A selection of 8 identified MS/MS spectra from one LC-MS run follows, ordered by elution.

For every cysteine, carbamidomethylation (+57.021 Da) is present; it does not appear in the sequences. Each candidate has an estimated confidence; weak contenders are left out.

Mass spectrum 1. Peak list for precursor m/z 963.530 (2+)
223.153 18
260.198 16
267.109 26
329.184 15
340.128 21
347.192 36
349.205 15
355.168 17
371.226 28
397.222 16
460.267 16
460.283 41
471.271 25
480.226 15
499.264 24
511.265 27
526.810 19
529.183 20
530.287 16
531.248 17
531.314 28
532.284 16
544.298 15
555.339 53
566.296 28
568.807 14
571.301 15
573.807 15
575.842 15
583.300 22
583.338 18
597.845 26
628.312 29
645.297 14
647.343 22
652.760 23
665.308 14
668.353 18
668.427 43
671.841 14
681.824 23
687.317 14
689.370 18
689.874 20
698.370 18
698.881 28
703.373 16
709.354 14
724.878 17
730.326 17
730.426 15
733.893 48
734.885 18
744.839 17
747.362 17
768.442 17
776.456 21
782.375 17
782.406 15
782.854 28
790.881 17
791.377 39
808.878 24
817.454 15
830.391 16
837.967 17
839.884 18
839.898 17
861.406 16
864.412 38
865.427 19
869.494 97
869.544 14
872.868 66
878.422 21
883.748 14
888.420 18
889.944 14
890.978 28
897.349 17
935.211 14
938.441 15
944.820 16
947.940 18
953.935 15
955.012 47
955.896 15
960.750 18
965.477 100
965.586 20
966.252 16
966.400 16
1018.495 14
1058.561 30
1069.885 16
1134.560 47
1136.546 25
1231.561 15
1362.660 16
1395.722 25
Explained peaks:
mz,ion
329.18,y3-H2O
347.19,y3
460.28,y4
531.31,y5
532.28,b9-NH3(2+)
555.34,b4
668.43,b5
689.37,b12-H2O(2+)
689.87,b12-H2O(2+) isotope
698.37,b12(2+)
724.88,b13-H2O(2+)
733.89,b13(2+)
817.45,b15-NH3(2+)
869.49,b7
955.01,precursor-NH3(2+)
1395.72,b12
Assignment: RWLVLSNPNLSDAIAEK
Probability correct: 0.90
Molecular formula: C86H140N24O26
Matched intensity: 23%
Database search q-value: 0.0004
Measured neutral mass: 1925.045 Da

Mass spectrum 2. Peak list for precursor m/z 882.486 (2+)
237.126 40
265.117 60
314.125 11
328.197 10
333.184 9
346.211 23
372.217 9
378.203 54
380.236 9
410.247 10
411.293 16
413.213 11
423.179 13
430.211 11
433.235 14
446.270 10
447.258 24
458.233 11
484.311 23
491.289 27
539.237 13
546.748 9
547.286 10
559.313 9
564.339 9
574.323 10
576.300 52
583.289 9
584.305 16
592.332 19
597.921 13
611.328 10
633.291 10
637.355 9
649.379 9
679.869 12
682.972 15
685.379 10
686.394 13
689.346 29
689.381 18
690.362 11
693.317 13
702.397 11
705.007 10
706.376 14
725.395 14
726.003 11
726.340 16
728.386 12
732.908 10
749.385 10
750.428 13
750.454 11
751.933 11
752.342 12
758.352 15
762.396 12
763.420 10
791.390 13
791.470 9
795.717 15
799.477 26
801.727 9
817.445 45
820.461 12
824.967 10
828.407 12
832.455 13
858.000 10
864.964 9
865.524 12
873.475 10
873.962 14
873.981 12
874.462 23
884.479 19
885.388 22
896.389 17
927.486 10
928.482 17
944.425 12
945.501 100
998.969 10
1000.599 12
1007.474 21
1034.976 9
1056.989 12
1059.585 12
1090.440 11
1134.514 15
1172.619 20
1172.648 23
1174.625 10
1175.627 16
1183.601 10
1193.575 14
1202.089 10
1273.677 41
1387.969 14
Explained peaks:
mz,ion
237.13,a2
265.12,b2
328.20,y3-H2O
346.21,y3
378.20,b3
447.26,y4
491.29,b4
564.34,a5
574.32,b5-H2O
576.30,y5
592.33,b5
685.38,y12-NH3(2+)
689.35,b6-NH3
689.38,y6
706.38,b6
750.43,y13(2+)
817.45,y7
873.48,precursor-H2O(2+)
873.96,precursor-NH3(2+)
873.98,precursor-H2O(2+) isotope
874.46,precursor-NH3(2+) isotope
927.49,y8-H2O
928.48,y8-NH3
945.50,y8
1172.62,y10
1273.68,y11
Assignment: TYLLTNIQQLETQAK
Probability correct: 0.99
Molecular formula: C78H130N20O26
Matched intensity: 43%
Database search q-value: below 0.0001
Measured neutral mass: 1762.957 Da

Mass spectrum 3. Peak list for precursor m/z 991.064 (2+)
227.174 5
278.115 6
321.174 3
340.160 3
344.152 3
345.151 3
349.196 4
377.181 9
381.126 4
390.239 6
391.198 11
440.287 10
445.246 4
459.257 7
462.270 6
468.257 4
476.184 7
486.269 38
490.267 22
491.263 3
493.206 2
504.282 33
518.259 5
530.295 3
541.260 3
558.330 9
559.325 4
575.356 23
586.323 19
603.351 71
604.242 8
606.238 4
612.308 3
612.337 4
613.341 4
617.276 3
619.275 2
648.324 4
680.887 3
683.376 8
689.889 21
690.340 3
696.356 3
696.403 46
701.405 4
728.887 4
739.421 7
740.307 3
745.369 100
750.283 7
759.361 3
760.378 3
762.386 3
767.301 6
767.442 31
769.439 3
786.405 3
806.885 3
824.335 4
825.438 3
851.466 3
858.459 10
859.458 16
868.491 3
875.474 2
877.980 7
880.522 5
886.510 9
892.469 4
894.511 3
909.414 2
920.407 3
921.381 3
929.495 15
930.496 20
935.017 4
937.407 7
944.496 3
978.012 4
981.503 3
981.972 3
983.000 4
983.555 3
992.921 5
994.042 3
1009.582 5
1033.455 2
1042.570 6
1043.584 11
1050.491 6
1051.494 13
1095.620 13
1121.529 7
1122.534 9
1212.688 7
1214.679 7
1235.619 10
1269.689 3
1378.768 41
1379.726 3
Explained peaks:
mz,ion
227.17,b2
278.12,int(YN)
340.16,int(PQN)
377.18,int(YNV)
390.24,b3
391.20,int(LYN)
468.26,y4-H2O
486.27,y4
490.27,int(LYNV)
504.28,b4
575.36,a5
586.32,b5-NH3
603.35,b5
612.34,int(PSVSQI)
680.89,y13-H2O(2+)
683.38,b6-NH3
689.89,y13(2+)
696.40,y6
739.42,y14(2+)
767.44,y7
868.49,b8-H2O
877.98,y16(2+)
880.52,y8
886.51,b8
1095.62,y10
1214.68,b11
1378.77,y13
Assignment: ILYNVPSVSQIAPLPQNK
Probability correct: 0.99
Molecular formula: C91H149N23O26
Matched intensity: 49%
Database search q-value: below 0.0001
From protein: Uncharacterized protein (XAT740_LOCUS21996, A0A814VE32)
Measured neutral mass: 1980.113 Da

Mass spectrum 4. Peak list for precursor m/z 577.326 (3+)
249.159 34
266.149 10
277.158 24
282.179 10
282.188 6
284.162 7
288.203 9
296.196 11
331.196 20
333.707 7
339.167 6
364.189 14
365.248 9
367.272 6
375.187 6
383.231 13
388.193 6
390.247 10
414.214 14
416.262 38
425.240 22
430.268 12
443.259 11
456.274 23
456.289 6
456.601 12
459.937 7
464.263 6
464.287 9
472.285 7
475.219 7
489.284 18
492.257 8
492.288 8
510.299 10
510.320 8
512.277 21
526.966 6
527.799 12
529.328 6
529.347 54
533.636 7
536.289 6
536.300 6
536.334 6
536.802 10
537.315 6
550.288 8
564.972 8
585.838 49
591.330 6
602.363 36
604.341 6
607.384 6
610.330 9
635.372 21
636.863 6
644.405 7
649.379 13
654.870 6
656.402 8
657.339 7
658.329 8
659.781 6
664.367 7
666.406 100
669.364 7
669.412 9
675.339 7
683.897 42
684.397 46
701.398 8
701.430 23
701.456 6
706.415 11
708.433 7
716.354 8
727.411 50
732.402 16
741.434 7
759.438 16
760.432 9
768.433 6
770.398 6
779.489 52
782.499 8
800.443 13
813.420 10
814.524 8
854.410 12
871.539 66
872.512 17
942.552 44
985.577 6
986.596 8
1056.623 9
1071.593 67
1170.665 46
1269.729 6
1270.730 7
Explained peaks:
mz,ion
249.16,a2
266.15,int(SPV-H2O)
277.16,b2
284.16,int(SPV)
288.20,y2
296.20,int(PVV)
333.71,y5(2+)
364.19,b3
383.23,int(SPVV)
390.25,y6(2+)
414.21,int(YLH)
416.26,y3
425.24,int(PVVE)
529.35,y4
536.30,y8(2+)
585.84,y9(2+)
635.37,y10(2+)
649.38,y5-NH3
666.41,y5
683.90,y11(2+)
684.40,y11(2+) isotope
727.41,y12(2+)
779.49,y6
942.55,y7
1071.59,y8
1170.67,y9
1269.73,y10
1270.73,y10 isotope
Assignment: IYSPVVEYLHLQIR
Probability correct: 0.99
Molecular formula: C82H128N20O21
Matched intensity: 52%
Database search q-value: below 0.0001
Measured neutral mass: 1728.956 Da

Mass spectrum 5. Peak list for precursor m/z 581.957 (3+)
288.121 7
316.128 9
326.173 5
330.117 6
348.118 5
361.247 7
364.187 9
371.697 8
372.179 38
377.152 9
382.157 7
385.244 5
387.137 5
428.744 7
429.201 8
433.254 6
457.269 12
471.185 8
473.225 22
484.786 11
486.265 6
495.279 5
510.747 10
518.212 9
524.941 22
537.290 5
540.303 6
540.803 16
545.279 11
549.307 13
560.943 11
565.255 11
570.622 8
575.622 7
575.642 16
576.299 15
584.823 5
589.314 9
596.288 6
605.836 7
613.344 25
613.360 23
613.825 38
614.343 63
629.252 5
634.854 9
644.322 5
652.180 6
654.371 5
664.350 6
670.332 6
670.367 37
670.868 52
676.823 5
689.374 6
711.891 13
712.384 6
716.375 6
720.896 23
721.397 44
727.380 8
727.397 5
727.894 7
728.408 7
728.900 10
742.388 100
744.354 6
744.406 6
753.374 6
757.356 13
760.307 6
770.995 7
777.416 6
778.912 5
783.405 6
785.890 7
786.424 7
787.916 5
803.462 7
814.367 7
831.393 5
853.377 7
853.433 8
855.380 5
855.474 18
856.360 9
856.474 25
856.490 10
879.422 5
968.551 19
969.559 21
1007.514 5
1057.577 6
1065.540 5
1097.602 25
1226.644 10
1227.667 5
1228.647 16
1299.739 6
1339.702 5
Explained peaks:
mz,ion
371.70,y5(2+)
372.18,int(LEE)
387.14,b4-H2O
433.25,y3-NH3
473.23,int(TLEE)
484.79,y7(2+)
540.30,y8-H2O(2+)
549.31,y8(2+)
613.34,y4
613.83,y9(2+)
629.25,b6-H2O
670.37,y10(2+)
670.87,y10(2+) isotope
711.89,y11-H2O(2+)
712.38,y11-NH3(2+)
720.90,y11(2+)
742.39,y5
777.42,y12-H2O(2+)
786.42,y12(2+)
855.47,y6
968.55,y7
969.56,y7 isotope
1097.60,y8
1226.64,y9
1339.70,y10
Assignment: GDMTLEELIEYFKR
Probability correct: 0.99
Molecular formula: C78H122N18O25S
Matched intensity: 42%
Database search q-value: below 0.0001
Measured neutral mass: 1742.849 Da

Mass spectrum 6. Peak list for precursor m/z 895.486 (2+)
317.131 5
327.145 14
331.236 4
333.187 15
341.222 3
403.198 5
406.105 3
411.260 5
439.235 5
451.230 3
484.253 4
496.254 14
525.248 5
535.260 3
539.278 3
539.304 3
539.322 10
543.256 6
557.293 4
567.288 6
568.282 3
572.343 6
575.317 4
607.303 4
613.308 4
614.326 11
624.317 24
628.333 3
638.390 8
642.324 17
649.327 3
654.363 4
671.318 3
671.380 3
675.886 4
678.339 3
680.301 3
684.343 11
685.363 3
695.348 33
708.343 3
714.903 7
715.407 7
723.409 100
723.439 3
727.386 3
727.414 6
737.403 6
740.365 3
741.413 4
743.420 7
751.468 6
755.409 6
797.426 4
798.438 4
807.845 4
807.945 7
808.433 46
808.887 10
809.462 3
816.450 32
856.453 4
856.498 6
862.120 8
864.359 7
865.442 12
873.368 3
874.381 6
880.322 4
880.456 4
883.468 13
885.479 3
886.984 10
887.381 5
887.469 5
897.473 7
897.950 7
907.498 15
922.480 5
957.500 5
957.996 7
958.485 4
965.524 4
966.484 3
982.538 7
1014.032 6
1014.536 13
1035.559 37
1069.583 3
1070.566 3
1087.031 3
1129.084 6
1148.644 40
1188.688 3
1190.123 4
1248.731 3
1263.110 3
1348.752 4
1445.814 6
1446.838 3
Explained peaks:
mz,ion
327.15,b3-H2O
333.19,y3
411.26,int(PTVL)
484.25,int(WPTV)
496.25,y4
525.25,b5-H2O
539.32,int(PTVLQ)
543.26,b5
567.29,y5
614.33,a6
624.32,b6-H2O
638.39,int(PTVLQV)
642.32,b6
695.35,y6
714.90,y13-NH3(2+)
715.41,y13-NH3(2+) isotope
723.41,y13(2+)
727.41,a7
737.40,b7-H2O
755.41,b7
808.43,y7
816.45,y14(2+)
883.47,b8
907.50,y8
982.54,b9
1035.56,y9
1148.64,y10
1348.75,y12
1445.81,y13
Assignment: ASWPTVLQVIQAYGTR
Probability correct: 0.99
Molecular formula: C82H128N22O23
Matched intensity: 60%
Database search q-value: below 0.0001
Measured neutral mass: 1788.957 Da

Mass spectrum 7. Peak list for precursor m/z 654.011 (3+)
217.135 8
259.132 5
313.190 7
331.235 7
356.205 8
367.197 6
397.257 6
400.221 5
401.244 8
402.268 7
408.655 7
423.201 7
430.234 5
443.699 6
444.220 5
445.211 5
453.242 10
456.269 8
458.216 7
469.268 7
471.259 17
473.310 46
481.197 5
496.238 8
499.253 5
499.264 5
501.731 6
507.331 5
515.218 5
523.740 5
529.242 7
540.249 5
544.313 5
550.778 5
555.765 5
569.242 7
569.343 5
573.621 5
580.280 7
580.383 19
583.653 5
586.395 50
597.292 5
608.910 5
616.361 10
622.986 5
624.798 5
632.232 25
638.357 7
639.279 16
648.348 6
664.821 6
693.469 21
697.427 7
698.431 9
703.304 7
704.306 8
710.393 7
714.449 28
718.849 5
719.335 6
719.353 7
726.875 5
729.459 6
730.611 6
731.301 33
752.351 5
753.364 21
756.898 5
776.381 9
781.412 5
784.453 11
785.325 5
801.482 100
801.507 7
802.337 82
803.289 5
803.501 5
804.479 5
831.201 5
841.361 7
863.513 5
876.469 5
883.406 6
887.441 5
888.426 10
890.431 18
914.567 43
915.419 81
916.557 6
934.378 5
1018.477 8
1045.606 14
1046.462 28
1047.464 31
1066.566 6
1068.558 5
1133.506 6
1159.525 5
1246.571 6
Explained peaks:
mz,ion
313.19,int(QIA)
331.24,y3
400.22,int(SQIA)
401.24,y8(2+)
402.27,y4
423.20,int(HDVA)
458.22,b8(2+)
473.31,y5
523.74,b9(2+)
580.28,b10(2+)
586.40,y6
632.23,b5
648.35,precursor-NH3(3+)
697.43,y7-NH3
703.30,a6
714.45,y7
731.30,b6
784.45,y8-NH3
801.48,y8
802.34,b7
914.57,y9
915.42,b8
1045.61,y10
1046.46,b9
1047.46,b9 isotope
1246.57,b11
Assignment: YSEHDVALMLSQIAAALK
Probability correct: 0.99
Molecular formula: C87H142N22O27S
Matched intensity: 56%
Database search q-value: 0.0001
Measured neutral mass: 1959.011 Da

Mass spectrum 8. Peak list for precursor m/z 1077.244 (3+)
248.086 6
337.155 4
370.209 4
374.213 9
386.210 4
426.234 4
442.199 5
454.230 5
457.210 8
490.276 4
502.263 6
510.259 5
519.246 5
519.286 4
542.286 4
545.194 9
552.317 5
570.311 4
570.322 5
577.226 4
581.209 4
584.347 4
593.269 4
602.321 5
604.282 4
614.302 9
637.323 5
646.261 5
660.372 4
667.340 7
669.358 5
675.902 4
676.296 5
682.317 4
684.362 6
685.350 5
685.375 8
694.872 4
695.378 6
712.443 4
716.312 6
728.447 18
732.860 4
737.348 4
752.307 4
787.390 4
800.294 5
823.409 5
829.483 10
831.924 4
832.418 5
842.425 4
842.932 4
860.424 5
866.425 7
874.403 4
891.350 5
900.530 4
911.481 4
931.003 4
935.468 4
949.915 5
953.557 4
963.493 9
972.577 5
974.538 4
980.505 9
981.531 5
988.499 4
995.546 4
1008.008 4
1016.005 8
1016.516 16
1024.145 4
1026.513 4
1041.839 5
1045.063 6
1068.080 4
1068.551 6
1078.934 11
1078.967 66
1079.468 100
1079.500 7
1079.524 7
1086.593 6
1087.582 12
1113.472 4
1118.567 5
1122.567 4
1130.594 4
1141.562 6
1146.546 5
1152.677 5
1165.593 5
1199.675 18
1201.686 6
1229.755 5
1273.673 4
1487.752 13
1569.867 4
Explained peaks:
mz,ion
374.21,y3
552.32,b6-H2O
570.32,b6
667.34,b7-NH3
684.36,b7
728.45,y6
829.48,y7
900.53,y8
953.56,y9-H2O
963.49,b10-NH3
980.51,b10
1086.59,y10
1199.68,y11
1273.67,y23(2+)
Assignment: LGVTQANPQAYVQQYGAQLLDAATLLQQAR
Probability correct: 0.90
Molecular formula: C142H229N41O45
Matched intensity: 16%
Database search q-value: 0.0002
Measured neutral mass: 3228.710 Da

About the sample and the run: The specimen is from Adineta vaga. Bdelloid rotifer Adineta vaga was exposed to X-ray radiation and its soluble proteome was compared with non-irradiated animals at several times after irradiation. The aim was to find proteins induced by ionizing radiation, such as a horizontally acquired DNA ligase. Conditions of this sample: material: whole animal soluble protein extract. Protease for the digest: trypsin. The data come from timsTOF Pro.